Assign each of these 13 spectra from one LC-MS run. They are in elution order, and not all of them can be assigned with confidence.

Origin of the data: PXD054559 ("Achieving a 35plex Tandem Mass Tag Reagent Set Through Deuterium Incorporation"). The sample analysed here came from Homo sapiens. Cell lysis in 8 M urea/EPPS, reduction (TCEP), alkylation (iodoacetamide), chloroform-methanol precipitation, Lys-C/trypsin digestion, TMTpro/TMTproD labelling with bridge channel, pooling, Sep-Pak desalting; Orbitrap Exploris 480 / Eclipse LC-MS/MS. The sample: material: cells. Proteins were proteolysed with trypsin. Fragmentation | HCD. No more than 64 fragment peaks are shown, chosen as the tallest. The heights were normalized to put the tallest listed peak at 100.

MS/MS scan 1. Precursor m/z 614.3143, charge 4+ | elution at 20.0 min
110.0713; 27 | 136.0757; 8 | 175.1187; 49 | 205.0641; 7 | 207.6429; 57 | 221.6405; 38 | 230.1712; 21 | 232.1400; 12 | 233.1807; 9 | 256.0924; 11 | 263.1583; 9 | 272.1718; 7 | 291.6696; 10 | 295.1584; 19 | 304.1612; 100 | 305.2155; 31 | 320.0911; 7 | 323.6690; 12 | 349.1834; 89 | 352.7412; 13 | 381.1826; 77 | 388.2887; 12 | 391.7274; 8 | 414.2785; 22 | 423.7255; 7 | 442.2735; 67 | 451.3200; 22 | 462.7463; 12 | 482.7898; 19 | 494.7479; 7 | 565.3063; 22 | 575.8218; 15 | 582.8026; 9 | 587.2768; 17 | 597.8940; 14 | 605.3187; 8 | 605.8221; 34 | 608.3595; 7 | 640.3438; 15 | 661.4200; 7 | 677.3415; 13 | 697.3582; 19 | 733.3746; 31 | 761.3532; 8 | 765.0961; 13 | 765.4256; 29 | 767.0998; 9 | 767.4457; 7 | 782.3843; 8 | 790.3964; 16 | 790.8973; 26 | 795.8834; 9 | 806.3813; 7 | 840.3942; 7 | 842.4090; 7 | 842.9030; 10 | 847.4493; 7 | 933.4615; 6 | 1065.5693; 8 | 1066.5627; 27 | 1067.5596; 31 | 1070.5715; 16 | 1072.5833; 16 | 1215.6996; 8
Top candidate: (tmtpro)-HM(ox)GDLNGEEADK(tmtpro)LDER with an M+1 precursor
Certainty: 98%
Modifications: a TMTpro tag on the N-terminus, oxidation on M2 and a TMTpro tag on K12; Formula: C89[13C]14H167N25[15N]4O37S; Theoretical neutral mass: 2452.2149 Da; Backbone bonds with an ion: 11 of 15; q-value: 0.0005; Taxon: Homo sapiens
What each peak is: H immonium 110.0713, y1 175.1187, int(M(ox)G) 205.0641, b1²⁺ 221.6405, b2²⁺ 295.1584, y2 304.1612, whole tag 305.2155, int(M(ox)GD) 320.0911, b3²⁺ 323.6690, b4²⁺ 381.1826, a1 414.2785, b1 442.2735, y5²⁺ 482.7898, b6²⁺ 494.7479, y7²⁺ 575.8218, y8²⁺ 640.3438, int(DK(tmtpro)L) 661.4200, b4-CH4SO 697.3582, y10²⁺ 733.3746, b4 761.3532, y11²⁺ 790.3964, y11²⁺ M+1 790.8973

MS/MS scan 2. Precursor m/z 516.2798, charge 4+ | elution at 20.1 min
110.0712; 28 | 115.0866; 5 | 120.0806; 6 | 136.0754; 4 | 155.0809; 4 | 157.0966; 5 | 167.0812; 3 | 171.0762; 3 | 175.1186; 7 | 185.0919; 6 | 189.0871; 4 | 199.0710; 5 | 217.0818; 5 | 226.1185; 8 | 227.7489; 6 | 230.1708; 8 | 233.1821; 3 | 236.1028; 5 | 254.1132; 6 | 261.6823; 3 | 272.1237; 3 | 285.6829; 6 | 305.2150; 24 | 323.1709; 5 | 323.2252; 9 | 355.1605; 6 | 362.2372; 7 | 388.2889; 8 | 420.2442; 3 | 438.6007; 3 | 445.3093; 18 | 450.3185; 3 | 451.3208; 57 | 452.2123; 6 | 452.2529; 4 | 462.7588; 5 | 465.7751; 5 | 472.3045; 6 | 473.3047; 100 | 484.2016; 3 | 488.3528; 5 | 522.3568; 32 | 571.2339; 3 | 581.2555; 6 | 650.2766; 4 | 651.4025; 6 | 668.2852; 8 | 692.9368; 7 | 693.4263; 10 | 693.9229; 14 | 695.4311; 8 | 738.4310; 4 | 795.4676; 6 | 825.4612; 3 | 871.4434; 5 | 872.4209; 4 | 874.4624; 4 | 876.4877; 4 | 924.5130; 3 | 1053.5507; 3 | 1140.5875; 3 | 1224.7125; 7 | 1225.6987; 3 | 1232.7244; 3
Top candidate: (tmtpro)-PAPPQEESPSSEAK(tmtpro)
Certainty: 99%
Modifications: a TMTpro tag on the N-terminus and a TMTpro tag on K14; Formula: C77[13C]14H146N18[15N]4O31; Theoretical neutral mass: 2061.0875 Da; Mass error: +1.2 ppm; Backbone bonds with an ion: 10 of 13; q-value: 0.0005; Taxon: Homo sapiens
What each peak is: int(SP-CO) 157.0966, int(SP-H2O) 167.0812, int(SP) 185.0919, int(ES-CO) 189.0871, int(ES-H2O) 199.0710, int(ES) 217.0818, int(PQ) 226.1185, int(SPS-H2O) 254.1132, y2²⁺ 261.6823, int(SPS) 272.1237, whole tag 305.2150, int(PPQ) 323.1709, int(PQE) 355.1605, a2 445.3093, y1 451.3208, int(PPQE) 452.2123, b2 473.3047, int(PQEE) 484.2016, y2 522.3568, int(PQEES) 571.2339, int(PPQEE) 581.2555, y3 651.4025, int(PPQEES) 668.2852, y4 738.4310, b5 795.4676, y5 825.4612, b6 924.5130, b7 1053.5507, b8 1140.5875

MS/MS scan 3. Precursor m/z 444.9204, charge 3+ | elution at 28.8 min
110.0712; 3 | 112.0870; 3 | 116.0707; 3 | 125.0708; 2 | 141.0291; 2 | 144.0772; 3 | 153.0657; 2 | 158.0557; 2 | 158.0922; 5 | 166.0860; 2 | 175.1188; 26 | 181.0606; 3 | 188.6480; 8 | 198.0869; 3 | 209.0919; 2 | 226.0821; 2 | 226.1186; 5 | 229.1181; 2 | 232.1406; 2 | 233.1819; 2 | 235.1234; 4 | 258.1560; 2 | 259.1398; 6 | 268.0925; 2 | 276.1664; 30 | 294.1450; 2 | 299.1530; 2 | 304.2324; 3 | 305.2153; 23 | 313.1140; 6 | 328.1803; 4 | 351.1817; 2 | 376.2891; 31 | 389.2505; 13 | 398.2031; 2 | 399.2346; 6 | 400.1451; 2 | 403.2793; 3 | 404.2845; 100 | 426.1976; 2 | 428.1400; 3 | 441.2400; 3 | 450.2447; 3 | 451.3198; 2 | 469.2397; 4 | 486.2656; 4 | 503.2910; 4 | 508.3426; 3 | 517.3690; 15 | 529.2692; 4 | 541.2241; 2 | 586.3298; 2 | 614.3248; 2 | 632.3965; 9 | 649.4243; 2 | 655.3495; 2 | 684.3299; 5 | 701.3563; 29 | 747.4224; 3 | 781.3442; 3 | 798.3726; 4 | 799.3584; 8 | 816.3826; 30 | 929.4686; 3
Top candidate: (tmtpro)-VIDDT(-h2o)NITR
Certainty: 90%
Modifications: a TMTpro tag on the N-terminus and dehydration on T5; Formula: C51[13C]7H98N14[15N]2O19; Theoretical neutral mass: 1331.7370 Da; Mass error: +1.8 ppm; Backbone bonds with an ion: 8 of 8; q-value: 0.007; Taxon: Homo sapiens
What each peak is: R-NH3 immonium 112.0870, y1-NH3 158.0922, y1 175.1188, int(T(-h2o)N) 198.0869, int(ID) 229.1181, y2-H2O 258.1560, y2-NH3 259.1398, y2 276.1664, whole tag 305.2153, int(DT(-h2o)N) 313.1140, y6²⁺ 351.1817, a1 376.2891, y3 389.2505, b1 404.2845, int(DT(-h2o)NI) 426.1976, int(DDT(-h2o)N) 428.1400, y4-NH3 486.2656, y4 503.2910, b2 517.3690, y5 586.3298, b3 632.3965, y6-NH3 684.3299, y6 701.3563, b4 747.4224, y7-H2O 798.3726, y7-NH3 799.3584, y7 816.3826, y8 929.4686

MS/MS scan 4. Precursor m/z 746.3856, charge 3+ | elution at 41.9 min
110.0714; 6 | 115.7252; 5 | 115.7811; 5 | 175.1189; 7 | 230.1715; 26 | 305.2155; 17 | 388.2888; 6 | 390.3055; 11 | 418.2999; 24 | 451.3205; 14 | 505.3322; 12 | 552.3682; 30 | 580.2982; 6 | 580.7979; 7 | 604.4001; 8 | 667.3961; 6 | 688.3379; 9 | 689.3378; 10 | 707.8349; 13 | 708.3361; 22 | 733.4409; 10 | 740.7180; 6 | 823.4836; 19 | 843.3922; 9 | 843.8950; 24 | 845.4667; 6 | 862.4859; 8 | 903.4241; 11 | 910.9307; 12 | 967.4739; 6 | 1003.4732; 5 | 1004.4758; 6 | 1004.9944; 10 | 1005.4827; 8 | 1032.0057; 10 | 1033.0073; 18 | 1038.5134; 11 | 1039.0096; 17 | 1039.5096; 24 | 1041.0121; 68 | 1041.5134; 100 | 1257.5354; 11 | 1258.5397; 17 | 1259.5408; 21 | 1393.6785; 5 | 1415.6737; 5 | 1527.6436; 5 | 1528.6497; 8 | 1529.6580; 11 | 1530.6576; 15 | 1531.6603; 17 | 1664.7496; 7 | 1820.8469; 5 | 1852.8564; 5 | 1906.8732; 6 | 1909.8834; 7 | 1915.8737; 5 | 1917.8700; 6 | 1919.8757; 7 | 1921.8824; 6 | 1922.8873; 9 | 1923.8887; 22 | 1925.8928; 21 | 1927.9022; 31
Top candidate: (tmtpro)-LSVEESEAAGDGVDTK(tmtpro) with a sodium ion in place of a proton (+21.982 Da) (unlocalised)
Certainty: 90%
Taxon: Homo sapiens
What each peak is: whole tag 305.2155, a1 390.3055, b1 418.2999, y1 451.3205, b2 505.3322, y2 552.3682, y9²⁺ 580.2982, y9²⁺ M+1 580.7979, b3 604.4001, y3 667.3961, y11²⁺ 688.3379, b4 733.4409, precursor-NH3³⁺ 740.7180, y5 823.4836, b5 862.4859

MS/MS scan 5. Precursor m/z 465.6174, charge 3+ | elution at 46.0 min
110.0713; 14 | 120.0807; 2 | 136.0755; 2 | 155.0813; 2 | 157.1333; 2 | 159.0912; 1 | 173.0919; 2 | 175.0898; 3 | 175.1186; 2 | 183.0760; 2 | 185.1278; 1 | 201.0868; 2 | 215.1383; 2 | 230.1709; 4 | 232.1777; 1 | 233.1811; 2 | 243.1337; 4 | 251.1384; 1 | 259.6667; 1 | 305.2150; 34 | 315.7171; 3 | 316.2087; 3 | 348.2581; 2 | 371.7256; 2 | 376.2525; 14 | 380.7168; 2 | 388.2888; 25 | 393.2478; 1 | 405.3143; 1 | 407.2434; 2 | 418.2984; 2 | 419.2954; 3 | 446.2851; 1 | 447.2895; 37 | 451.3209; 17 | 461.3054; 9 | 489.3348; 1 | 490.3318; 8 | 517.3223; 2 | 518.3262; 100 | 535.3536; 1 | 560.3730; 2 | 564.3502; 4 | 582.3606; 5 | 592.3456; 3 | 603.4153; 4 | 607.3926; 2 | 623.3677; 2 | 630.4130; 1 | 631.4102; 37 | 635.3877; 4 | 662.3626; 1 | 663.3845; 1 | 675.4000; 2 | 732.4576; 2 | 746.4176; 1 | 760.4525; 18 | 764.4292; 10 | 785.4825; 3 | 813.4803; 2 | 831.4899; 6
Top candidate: no confident match

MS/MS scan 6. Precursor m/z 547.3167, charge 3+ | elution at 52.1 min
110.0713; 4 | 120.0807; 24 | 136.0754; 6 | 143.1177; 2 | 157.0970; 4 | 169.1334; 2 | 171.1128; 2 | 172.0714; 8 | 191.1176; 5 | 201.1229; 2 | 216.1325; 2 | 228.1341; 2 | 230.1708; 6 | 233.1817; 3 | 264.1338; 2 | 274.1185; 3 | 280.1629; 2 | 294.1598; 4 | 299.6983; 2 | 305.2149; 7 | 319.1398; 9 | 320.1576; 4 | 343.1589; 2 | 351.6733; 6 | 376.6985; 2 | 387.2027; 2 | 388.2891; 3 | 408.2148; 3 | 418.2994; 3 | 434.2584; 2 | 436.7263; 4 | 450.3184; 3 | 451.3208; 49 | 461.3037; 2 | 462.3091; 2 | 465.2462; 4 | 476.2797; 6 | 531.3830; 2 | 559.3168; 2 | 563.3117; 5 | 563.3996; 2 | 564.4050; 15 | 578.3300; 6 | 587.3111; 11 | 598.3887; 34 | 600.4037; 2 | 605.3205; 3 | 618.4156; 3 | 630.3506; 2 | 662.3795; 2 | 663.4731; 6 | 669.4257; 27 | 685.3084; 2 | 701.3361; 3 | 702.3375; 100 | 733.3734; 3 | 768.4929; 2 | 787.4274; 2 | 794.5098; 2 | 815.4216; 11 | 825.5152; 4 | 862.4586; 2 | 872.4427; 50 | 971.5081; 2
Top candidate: (tmtpro)-NGQ(-nh3)DLGVAFK(tmtpro)
Certainty: 70%
What each peak is: F immonium 120.0807, int(LG-CO) 143.1177, int(GV) 157.0970, int(LG) 171.1128, int(GVA) 228.1341, y2²⁺ 299.6983, whole tag 305.2149, y1 451.3208, b2 476.2797, a3 559.3168, b3 587.3111, y2 598.3887, y3 669.4257, b4-NH3 685.3084, b4 702.3375, y4 768.4929, a5 787.4274, b5 815.4216, y5 825.5152, b6 872.4427, b7 971.5081

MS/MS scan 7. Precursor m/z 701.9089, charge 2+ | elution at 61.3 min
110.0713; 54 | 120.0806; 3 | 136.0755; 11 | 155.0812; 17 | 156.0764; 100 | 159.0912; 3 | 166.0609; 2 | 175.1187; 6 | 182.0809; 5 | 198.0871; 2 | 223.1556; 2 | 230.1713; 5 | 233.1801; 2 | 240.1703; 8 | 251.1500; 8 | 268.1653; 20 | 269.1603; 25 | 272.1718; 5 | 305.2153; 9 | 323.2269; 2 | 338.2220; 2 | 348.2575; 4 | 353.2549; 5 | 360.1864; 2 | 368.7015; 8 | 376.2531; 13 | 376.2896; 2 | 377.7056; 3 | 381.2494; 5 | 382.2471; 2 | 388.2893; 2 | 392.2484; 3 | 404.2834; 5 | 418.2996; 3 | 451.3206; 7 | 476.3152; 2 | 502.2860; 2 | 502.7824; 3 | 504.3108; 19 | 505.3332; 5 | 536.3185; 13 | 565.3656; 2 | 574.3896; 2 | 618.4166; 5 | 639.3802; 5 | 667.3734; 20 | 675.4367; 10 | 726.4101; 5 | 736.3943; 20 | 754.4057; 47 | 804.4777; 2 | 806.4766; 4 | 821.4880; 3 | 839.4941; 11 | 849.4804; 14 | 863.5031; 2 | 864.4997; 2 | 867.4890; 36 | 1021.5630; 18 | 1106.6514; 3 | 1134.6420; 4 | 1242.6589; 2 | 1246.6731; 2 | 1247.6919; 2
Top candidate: (tmtpro)-AQYSLPGILH
Certainty: 90%
Modifications: a TMTpro tag on the N-terminus; Formula: C59[13C]7H104N14[15N]2O17; Theoretical neutral mass: 1401.7941 Da; Mass error: +6.5 ppm; Backbone bonds with an ion: 8 of 9; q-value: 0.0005; Taxon: Homo sapiens
What each peak is: H immonium 110.0713, Y immonium 136.0755, int(PG) 155.0812, y1 156.0764, y2-H2O 251.1500, int(LPG) 268.1653, y2 269.1603, whole tag 305.2153, a1 348.2575, b1 376.2531, int(LPGI) 381.2494, y3 382.2471, a2 476.3152, b2 504.3108, y5 536.3185, a3 639.3802, b3 667.3734, a4 726.4101, b4-H2O 736.3943, b4 754.4057, a5 839.4941, b5-H2O 849.4804, b5 867.4890, b7 1021.5630, a8 1106.6514, b8 1134.6420

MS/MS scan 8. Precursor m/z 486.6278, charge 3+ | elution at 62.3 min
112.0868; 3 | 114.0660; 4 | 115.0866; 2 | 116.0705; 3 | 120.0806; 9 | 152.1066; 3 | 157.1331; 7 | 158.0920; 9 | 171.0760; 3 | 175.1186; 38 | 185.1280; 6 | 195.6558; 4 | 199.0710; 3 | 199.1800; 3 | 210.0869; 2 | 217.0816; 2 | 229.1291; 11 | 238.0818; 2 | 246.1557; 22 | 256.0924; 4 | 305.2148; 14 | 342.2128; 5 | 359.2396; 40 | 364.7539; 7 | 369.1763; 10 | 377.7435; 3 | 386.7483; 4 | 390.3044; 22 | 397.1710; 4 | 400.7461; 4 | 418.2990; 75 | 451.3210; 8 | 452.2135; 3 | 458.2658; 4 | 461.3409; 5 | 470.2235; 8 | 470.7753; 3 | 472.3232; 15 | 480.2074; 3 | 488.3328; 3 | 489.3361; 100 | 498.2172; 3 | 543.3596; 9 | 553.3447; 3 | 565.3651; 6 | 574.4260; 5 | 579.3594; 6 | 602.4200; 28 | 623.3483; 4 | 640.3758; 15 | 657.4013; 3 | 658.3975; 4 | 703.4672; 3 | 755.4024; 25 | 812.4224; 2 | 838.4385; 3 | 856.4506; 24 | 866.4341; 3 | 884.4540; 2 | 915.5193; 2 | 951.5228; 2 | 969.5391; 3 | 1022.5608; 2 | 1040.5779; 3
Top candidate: (tmtpro)-IALTDN(-nh3)ALIAR
Certainty: 75%
What each peak is: R-NH3 immonium 112.0868, int(AL-CO) 157.1331, y1-NH3 158.0920, y1 175.1186, int(AL) 185.1280, int(TD-H2O) 199.0710, int(TD) 217.0816, y2-NH3 229.1291, y2 246.1557, whole tag 305.2148, y3-NH3 342.2128, y3 359.2396, a1 390.3044, int(DN(-nh3)AL) 397.1710, b1 418.2990, a2 461.3409, y4 472.3232, b2 489.3361, y5 543.3596, a3 574.4260, b3 602.4200, y6-NH3 623.3483, y6 640.3758, b4 703.4672, y7 755.4024, y8-H2O 838.4385, y8 856.4506, b6 915.5193, y9-H2O 951.5228, y9 969.5391, y10-H2O 1022.5608, y10 1040.5779

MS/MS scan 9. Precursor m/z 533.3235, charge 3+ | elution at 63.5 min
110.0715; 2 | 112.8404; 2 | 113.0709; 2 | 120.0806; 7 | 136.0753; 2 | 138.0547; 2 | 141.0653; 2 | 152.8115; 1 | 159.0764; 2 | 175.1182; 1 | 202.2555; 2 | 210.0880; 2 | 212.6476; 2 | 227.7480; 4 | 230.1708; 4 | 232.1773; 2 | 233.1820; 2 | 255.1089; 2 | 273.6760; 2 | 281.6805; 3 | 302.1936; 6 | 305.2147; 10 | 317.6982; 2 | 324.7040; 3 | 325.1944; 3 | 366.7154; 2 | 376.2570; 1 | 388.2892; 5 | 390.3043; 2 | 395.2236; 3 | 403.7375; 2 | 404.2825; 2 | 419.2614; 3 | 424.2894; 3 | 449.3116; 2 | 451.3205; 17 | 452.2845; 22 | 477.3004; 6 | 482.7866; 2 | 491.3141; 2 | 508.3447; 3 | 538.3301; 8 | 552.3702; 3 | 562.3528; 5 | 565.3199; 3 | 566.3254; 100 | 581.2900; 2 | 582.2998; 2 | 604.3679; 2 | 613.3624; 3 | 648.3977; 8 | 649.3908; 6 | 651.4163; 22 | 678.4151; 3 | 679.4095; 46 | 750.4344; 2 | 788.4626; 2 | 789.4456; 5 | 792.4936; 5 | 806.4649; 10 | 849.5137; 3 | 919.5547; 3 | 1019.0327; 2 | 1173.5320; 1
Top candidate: (tmtpro)-FNILGT(-h2o)NTK(tmtpro)
Certainty: 70%
Also possible: (tmtpro)-FNILGTNT(-h2o)K(tmtpro) 15%
Taxon: Homo sapiens
What each peak is under the best match: int(GT(-h2o)-CO) 113.0709, F immonium 120.0806, int(GT(-h2o)) 141.0653, int(GT(-h2o)N) 255.1089, whole tag 305.2147, y3-H2O²⁺ 324.7040, y3-NH3²⁺ 325.1944, y4-NH3²⁺ 366.7154, y5-NH3²⁺ 395.2236, y5²⁺ 403.7375, a1 424.2894, y1 451.3205, b1 452.2845, a2 538.3301, y2 552.3702, b2 566.3254, y3-H2O 648.3977, y3-NH3 649.3908, a3 651.4163, b3 679.4095, y5-H2O 788.4626, y5-NH3 789.4456, b4 792.4936, y5 806.4649, b5 849.5137, y6 919.5547

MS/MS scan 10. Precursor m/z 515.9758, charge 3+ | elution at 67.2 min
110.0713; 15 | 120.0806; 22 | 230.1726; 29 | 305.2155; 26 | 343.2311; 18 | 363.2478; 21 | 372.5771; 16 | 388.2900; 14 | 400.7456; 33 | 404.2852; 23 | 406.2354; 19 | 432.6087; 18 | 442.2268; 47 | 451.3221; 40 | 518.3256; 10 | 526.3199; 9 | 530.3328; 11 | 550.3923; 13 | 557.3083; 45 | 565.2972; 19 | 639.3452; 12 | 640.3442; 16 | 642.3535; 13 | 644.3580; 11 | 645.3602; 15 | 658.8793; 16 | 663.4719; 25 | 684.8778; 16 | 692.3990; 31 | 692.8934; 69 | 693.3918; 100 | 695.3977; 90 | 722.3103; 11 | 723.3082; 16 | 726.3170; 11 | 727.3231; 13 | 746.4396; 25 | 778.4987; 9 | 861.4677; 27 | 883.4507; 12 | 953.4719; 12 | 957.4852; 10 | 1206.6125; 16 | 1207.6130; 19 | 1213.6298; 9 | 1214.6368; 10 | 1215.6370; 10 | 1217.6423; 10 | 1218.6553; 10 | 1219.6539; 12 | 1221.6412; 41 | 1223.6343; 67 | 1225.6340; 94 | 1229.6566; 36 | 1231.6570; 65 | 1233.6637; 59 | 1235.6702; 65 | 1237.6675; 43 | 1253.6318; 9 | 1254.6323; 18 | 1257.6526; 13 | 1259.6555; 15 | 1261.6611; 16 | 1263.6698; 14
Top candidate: (tmtpro)-VNIDDLVK(tmtpro) and a sodium ion in place of a proton (+21.982 Da), position not fixed by the fragments
Certainty: 40%
What each peak is: whole tag 305.2155, y4²⁺ 400.7456, b1 404.2852, y1 451.3221, b2 518.3256, y2 550.3923, y3 663.4719, b4 746.4396, b5 883.4507

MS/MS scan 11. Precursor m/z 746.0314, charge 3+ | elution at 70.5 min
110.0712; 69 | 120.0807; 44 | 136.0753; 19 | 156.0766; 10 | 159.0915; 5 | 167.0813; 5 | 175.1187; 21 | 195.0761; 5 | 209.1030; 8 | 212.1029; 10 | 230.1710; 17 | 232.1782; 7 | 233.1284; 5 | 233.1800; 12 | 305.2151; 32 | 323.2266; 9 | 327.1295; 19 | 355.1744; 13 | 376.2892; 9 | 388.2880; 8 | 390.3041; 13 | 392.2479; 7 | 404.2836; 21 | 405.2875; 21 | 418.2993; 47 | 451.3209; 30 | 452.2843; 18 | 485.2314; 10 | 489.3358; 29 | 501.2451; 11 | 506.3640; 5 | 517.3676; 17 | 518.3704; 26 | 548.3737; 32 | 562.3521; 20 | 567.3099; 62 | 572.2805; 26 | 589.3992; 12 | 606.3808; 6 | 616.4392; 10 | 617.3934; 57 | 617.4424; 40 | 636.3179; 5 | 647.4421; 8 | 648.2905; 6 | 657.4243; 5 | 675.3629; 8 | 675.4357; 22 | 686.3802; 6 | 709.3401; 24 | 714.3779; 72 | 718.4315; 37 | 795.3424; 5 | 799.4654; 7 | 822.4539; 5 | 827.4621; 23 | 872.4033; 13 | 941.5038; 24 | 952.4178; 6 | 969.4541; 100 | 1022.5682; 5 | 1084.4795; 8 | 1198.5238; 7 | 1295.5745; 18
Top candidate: (tmtpro)-FN(deam)FLNPNDPYHAYYR
Certainty: 99%
Modifications: a TMTpro tag on the N-terminus and deamidation on N2; Formula: C100[13C]7H143N23[15N]2O28; Theoretical neutral mass: 2235.0710 Da; Mass error: +0.6 ppm; Backbone bonds with an ion: 13 of 14; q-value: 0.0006; Taxon: Homo sapiens
What each peak is: H immonium 110.0712, F immonium 120.0807, Y immonium 136.0753, y1 175.1187, int(HA) 209.1030, int(NP) 212.1029, whole tag 305.2151, int(PND) 327.1295, y5²⁺ 355.1744, b1 452.2843, y7²⁺ 485.2314, y3 501.2451, b2 567.3099, y4 572.2805, y10²⁺ 648.2905, a3 686.3802, y5 709.3401, b3 714.3779, int(PYHAYY) 795.3424, a4 799.4654, b4 827.4621, y6 872.4033, b5 941.5038, y7 969.4541, y8 1084.4795, y9 1198.5238, y10 1295.5745

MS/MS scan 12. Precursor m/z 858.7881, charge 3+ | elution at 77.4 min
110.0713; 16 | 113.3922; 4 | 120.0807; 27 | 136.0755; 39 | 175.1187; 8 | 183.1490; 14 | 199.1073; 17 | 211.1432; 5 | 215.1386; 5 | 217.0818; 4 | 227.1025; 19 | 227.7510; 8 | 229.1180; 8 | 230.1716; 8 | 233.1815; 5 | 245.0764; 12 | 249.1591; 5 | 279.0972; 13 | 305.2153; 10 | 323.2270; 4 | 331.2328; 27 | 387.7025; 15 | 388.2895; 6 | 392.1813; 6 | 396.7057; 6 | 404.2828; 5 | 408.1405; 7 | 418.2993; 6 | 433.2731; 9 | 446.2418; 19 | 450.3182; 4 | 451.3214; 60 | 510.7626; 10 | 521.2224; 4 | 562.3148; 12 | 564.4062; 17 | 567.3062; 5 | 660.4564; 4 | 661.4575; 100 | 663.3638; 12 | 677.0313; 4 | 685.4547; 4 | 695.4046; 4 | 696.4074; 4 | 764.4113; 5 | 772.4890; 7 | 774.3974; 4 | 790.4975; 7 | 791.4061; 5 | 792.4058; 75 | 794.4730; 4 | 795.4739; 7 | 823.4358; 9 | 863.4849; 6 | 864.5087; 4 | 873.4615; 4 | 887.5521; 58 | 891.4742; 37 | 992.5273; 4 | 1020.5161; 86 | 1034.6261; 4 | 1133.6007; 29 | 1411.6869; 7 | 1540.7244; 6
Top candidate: (tmtpro)-QETEVELYN(deam)EFPEPIK(tmtpro)
Certainty: 98%
Modifications: a TMTpro tag on the N-terminus, deamidation on N9 and a TMTpro tag on K16; Formula: C105[13C]14H182N20[15N]4O38; Theoretical neutral mass: 2573.3398 Da; Mass error: +1.0 ppm; Backbone bonds with an ion: 14 of 15; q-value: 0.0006; Taxon: Homo sapiens
What each peak is: F immonium 120.0807, Y immonium 136.0755, int(PI-CO) 183.1490, int(PE-CO) 199.1073, int(PI) 211.1432, int(N(deam)E-CO) 217.0818, int(PE) 227.1025, int(EV) 229.1180, int(N(deam)E) 245.0764, int(YN(deam)) 279.0972, whole tag 305.2153, y3²⁺ 331.2328, int(LYN(deam)) 392.1813, int(YN(deam)E) 408.1405, b1 433.2731, y1 451.3214, int(ELYN(deam)) 521.2224, b2 562.3148, y2 564.4062, y3 661.4575, b3 663.3638, a4 764.4113, y4-H2O 772.4890, b4-H2O 774.3974, y4 790.4975, b4 792.4058, a5 863.4849, b5-H2O 873.4615, y5 887.5521, b5 891.4742, a6 992.5273, b6 1020.5161, y6 1034.6261, b7 1133.6007, b9 1411.6869, b10 1540.7244

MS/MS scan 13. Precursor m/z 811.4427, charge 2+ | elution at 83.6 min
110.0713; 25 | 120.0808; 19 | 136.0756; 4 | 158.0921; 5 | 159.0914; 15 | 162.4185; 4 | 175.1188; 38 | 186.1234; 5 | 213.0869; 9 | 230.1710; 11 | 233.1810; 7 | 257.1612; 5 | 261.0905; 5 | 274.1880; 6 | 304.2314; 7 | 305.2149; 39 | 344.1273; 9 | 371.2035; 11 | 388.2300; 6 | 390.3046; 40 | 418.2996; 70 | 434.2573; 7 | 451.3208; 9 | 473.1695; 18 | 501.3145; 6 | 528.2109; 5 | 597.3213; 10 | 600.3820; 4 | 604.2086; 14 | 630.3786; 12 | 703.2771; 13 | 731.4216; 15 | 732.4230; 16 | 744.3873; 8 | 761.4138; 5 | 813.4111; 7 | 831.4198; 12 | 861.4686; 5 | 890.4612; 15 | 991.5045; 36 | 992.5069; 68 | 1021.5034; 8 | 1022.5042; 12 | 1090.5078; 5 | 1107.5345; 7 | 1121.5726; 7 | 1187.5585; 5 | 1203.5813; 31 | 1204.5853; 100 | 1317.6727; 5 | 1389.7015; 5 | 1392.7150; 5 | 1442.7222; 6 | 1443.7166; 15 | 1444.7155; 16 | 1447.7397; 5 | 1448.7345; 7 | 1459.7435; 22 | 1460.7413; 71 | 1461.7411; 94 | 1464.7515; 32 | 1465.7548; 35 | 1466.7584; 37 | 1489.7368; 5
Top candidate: (tmtpro)-LPDMEMVINVR with an M+1 precursor
Certainty: 99%
Modifications: a TMTpro tag on the N-terminus; Formula: C64[13C]7H122N16[15N]2O20S2; Theoretical neutral mass: 1619.8700 Da; Backbone bonds with an ion: 9 of 10; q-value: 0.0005; Taxon: Homo sapiens
What each peak is: y1-NH3 158.0921, y1 175.1188, y2-NH3 257.1612, y2 274.1880, whole tag 305.2149, int(PDM) 344.1273, y3-NH3 371.2035, y3 388.2300, a1 390.3046, b1 418.2996, int(PDME) 473.1695, y4 501.3145, y5 600.3820, int(PDMEM) 604.2086, b3 630.3786, int(PDMEMV) 703.2771, y6 731.4216, y6 M+1 732.4230, b4 761.4138, b5 890.4612, y8 991.5045, y8 M+1 992.5069, b6 1021.5034, b6 M+1 1022.5042, y10 1203.5813, y10 M+1 1204.5853